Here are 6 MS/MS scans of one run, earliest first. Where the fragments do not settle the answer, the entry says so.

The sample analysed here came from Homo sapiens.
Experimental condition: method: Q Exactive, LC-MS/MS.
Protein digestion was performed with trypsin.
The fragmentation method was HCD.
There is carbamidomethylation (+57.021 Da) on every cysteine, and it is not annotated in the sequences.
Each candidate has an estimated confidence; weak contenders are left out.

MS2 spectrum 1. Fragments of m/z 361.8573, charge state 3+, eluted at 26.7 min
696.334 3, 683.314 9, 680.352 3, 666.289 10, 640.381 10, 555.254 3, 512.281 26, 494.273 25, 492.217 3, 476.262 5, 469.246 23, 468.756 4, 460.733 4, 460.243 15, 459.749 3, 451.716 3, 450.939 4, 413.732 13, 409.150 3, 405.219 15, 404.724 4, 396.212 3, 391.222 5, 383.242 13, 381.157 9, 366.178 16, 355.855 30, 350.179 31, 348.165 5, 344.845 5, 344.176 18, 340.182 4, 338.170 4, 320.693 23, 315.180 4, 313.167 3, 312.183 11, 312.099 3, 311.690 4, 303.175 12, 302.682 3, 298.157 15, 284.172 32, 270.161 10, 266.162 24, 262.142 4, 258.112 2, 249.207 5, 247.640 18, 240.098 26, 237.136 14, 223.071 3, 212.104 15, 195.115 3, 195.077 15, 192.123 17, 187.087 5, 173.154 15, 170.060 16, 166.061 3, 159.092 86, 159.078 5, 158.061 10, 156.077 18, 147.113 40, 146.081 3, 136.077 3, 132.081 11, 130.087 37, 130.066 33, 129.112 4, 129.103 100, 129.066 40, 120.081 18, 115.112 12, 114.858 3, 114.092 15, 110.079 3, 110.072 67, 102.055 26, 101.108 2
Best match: EQWKEVHK (very high, 99%)
Ion assignments: immonium K (101.108) | a1 (102.055) | immonium H (110.072) | y1-H2O (129.103) | y1-NH3 (130.087) | y1 (147.113) | immonium W (159.092) | y3++ (192.123) | int. VH (237.136) | b2-H2O (240.098) | y4-H2O++ (247.640) | b2 (258.112) | y2-H2O (266.162) | y2 (284.172) | y5-H2O++ (311.690) | y5-NH3++ (312.183) | int. WK (315.180) | y5++ (320.693) | int. EVH-H2O (348.165) | p-H2O+++ (355.855) | int. EVH (366.178) | y3 (383.242) | y6-H2O++ (404.724) | y6-NH3++ (405.219) | y6++ (413.732) | y7-H2O++ (468.756) | y7-NH3++ (469.246) | y4-H2O (494.273) | y4 (512.281) | b4-NH3 (555.254) | y5 (640.381) | b5-H2O (683.314)

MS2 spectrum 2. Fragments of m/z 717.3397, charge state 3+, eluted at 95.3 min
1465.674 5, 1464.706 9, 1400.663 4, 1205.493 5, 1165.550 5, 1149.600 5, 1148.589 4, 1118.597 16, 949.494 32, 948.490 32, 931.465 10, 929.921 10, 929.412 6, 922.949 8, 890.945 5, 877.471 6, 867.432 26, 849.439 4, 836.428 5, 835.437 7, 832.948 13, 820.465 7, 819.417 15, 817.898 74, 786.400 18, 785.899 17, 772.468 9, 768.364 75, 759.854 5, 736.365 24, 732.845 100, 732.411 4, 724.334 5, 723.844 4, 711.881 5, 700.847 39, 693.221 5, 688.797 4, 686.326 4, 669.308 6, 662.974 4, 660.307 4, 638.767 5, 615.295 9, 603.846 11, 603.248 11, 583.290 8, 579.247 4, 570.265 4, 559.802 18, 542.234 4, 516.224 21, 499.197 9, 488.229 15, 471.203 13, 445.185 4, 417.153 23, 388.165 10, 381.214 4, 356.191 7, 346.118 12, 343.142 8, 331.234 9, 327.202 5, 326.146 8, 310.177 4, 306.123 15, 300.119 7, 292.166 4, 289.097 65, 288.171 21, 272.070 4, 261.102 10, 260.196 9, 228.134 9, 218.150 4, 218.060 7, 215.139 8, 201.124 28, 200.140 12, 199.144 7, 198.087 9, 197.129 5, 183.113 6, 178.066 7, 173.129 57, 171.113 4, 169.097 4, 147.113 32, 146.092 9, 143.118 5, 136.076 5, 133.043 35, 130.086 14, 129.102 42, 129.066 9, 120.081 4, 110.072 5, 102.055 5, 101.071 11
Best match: AGCQVVAPSDMM(+15.99)DGRVEAIK (low, 55%) or AGCQVVAPSDM(+15.99)MDGRVEAIK (low, 40%)
Ion assignments, taking the likeliest candidate: a2 (101.071) | immonium E (102.055) | b2 (129.066) | y1-H2O (129.102) | y1-NH3 (130.086) | immonium C(cam) (133.043) | int. VA-CO (143.118) | y1 (147.113) | int. AP (169.097) | int. VA (171.113) | int. VV (199.144) | int. QV-CO (200.140) | int. GC (218.060) | int. QV (228.134) | y2 (260.196) | a3 (261.102) | b3 (289.097) | int. PSD (300.119) | int. QVV (327.202) | y3 (331.234) | int. GCQ (346.118) | int. CQV (388.165) | b4 (417.153) | int. GCQV (445.185) | a5 (488.229) | b5-NH3 (499.197) | b5 (516.224) | y10++ (583.290) | b6 (615.295) | b7-NH3 (669.308) | b7 (686.326) | int. PSDMM(+15.99)D (693.221) | y13-CH4SO++ (700.847) | y13-H2O++ (723.844) | y13-NH3++ (724.334) | y13++ (732.845) | y14-CH4SO++ (736.365) | y14-NH3++ (759.854) | y14++ (768.364) | y7 (772.468) | y15-CH4SO++ (785.899) | y15-CH4SO++ isotope (786.400) | y15++ (817.898) | y16-CH4SO++ (835.437) | y16++ (867.432) | y17-NH3++ (922.949) | y17++ (931.465)

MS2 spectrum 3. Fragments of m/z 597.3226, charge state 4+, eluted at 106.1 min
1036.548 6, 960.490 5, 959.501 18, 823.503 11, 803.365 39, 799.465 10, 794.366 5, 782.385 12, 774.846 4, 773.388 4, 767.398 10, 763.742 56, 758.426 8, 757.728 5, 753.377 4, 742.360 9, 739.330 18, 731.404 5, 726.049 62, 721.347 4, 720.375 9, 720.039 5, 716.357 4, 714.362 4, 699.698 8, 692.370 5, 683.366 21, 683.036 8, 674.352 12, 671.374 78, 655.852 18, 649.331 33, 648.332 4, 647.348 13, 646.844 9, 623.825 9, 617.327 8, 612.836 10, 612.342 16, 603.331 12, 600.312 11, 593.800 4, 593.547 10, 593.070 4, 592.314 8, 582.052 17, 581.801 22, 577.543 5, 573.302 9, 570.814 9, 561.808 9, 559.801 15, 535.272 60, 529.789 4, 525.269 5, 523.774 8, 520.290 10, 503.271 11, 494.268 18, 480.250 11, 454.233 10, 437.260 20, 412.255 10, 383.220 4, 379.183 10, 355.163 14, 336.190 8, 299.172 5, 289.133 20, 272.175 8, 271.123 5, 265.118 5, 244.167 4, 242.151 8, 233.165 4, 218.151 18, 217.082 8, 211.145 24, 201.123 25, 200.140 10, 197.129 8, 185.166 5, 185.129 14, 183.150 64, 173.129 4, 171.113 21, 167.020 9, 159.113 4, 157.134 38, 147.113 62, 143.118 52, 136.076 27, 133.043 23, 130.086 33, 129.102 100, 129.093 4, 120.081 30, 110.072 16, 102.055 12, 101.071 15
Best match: PLETRLISETTSVCKPEQVAK (very high, 99%)
Ion assignments: immonium Q (101.071) | immonium E (102.055) | y1-H2O (129.102) | y1-NH3 (130.086) | immonium C(cam) (133.043) | y1 (147.113) | y3++ (159.113) | a2 (183.150) | y2-H2O (200.140) | y2-NH3 (201.123) | b2 (211.145) | y2 (218.151) | b5++ (299.172) | y6++ (336.190) | int. PEQ (355.163) | b7++ (412.255) | int. PEQV (454.233) | y8++ (480.250) | b9++ (520.290) | int. PEQVA (525.269) | y9++ (529.789) | b10-H2O++ (561.808) | b10++ (570.814) | y10++ (573.302) | p-NH3++++ (593.070) | b11-H2O++ (612.342) | b11-NH3++ (612.836) | y11++ (623.825) | b12-H2O++ (655.852) | y6 (671.374) | y12++ (674.352) | y18+++ (683.036) | y19+++ (726.049) | y20+++ (763.742) | y14-H2O++ (773.388) | y14++ (782.385) | y7 (799.465) | b7 (823.503) | y8 (959.501)

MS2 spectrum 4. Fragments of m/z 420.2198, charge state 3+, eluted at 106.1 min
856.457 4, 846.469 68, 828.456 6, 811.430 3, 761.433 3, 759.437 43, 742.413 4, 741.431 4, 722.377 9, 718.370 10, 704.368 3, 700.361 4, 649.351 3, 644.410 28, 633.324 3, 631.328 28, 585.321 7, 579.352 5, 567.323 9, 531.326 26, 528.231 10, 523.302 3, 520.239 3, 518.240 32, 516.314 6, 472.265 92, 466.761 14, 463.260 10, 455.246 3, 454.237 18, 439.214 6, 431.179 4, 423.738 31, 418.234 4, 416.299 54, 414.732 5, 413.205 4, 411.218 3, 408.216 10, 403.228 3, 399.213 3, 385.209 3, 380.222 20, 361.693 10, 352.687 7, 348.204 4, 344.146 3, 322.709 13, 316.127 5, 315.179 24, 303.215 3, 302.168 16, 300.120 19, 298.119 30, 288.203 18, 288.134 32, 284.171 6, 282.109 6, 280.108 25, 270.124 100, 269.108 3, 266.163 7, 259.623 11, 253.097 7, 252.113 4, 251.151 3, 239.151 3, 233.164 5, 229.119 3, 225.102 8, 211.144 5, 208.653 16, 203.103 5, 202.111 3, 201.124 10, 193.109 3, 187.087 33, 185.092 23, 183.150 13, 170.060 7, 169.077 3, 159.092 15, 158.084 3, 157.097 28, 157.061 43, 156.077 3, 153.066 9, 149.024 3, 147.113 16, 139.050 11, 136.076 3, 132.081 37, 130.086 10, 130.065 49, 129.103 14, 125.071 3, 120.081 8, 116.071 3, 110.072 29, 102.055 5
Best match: EWPSN(+0.98)LDLRK (very high, 99%)
Ion assignments: a1 (102.055) | y1-H2O (129.103) | y1-NH3 (130.086) | y1 (147.113) | immonium W (159.092) | y3++ (208.653) | y4++ (266.163) | int. PSN(+0.98)-H2O (282.109) | a2 (288.134) | b2-H2O (298.119) | int. PSN(+0.98) (300.120) | y2 (303.215) | y8+++ (315.179) | b2 (316.127) | y5++ (322.709) | int. N(+0.98)LD (344.146) | y6++ (380.222) | int. PSN(+0.98)L (413.205) | y7-H2O++ (414.732) | y3 (416.299) | y7++ (423.738) | int. SN(+0.98)LD (431.179) | y8-H2O++ (463.260) | y8++ (472.265) | int. PSN(+0.98)LD (528.231) | y4 (531.326) | y5 (644.410) | y6-H2O (741.431) | y6-NH3 (742.413) | y6 (759.437) | y7-H2O (828.456) | y7 (846.469)

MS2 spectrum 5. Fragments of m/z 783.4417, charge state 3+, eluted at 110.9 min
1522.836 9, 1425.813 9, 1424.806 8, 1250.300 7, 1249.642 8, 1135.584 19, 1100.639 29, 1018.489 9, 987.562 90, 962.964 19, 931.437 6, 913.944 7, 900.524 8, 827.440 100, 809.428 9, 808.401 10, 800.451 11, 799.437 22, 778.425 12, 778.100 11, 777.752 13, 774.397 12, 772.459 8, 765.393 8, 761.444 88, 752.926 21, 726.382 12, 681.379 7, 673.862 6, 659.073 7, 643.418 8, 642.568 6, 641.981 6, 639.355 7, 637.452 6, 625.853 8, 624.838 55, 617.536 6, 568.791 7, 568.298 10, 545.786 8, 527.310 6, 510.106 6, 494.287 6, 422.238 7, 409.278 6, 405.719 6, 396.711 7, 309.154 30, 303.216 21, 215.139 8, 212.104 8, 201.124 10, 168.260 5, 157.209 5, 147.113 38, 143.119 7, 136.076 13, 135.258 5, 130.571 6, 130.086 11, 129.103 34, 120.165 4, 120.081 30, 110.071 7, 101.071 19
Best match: RGLGGPTSTPPNLISQEQLVRK (very high, 99%)
Ion assignments: immonium Q (101.071) | y1-H2O (129.103) | y1-NH3 (130.086) | y1 (147.113) | int. IS (201.124) | int. PN (212.104) | y2 (303.216) | int. PPN (309.154) | int. PPNL (422.238) | y8++ (494.287) | b12++ (568.298) | b13++ (624.838) | b7 (639.355) | y5 (643.418) | b14++ (681.379) | b8 (726.382) | y13-NH3++ (752.926) | y13++ (761.444) | y6 (772.459) | p-NH3+++ (777.752) | a9 (799.437) | b9-H2O (809.428) | b9 (827.440) | y7 (900.524) | y8 (987.562) | y9 (1100.639) | b12 (1135.584) | y12 (1424.806) | y12 isotope (1425.813)

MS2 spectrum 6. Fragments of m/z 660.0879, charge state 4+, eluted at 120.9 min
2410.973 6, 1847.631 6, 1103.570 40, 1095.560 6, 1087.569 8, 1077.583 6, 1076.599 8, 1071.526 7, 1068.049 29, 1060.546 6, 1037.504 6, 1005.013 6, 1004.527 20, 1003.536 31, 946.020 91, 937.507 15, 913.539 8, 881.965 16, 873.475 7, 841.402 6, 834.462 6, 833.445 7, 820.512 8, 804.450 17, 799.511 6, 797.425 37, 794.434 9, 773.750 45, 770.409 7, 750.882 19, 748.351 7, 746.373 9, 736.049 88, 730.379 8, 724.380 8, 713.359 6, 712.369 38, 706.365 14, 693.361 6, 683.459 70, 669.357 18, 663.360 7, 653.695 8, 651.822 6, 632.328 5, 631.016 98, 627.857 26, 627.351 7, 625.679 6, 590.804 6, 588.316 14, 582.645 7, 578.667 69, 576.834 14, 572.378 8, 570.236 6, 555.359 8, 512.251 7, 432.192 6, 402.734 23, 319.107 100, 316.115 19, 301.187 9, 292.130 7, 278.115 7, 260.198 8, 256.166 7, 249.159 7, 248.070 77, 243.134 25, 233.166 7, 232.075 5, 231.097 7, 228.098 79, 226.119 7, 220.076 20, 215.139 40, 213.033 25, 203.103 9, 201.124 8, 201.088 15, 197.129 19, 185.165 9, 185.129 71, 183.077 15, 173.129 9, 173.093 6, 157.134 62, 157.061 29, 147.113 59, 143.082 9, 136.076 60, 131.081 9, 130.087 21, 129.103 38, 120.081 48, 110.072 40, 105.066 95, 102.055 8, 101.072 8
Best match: SCALAEDPQELRDGFQHPARLVK (high, 90%)
Ion assignments: immonium Q (101.072) | immonium E (102.055) | immonium H (110.072) | immonium F (120.081) | y1-H2O (129.103) | y1-NH3 (130.087) | y1 (147.113) | int. AL-CO (157.134) | int. AE-CO (173.093) | int. AE-H2O (183.077) | int. AL (185.129) | int. AE (201.088) | int. EL-CO (215.139) | a2 (220.076) | int. PQ (226.119) | int. CA (232.075) | int. EL (243.134) | b2 (248.070) | int. ALA (256.166) | int. AED (316.115) | b3 (319.107) | b4 (432.192) | y10++ (576.834) | y16+++ (631.016) | y17+++ (669.357) | y6 (683.459) | y18+++ (712.369) | y19+++ (736.049) | y20+++ (773.750) | y21+++ (797.425) | y7 (820.512) | y16-NH3++ (937.507) | y16++ (946.020) | y17++ (1003.536) | y18++ (1068.049) | y19++ (1103.570)